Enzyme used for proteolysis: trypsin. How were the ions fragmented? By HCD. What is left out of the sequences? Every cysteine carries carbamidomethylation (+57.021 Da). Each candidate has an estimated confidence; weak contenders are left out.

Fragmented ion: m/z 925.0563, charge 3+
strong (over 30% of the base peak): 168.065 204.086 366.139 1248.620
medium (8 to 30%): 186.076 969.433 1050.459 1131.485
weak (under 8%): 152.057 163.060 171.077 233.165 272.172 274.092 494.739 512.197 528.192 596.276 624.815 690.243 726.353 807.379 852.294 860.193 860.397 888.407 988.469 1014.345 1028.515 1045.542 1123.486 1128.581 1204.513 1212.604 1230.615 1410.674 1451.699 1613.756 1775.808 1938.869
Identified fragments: no assignments
Proposed peptide: no peptide assigned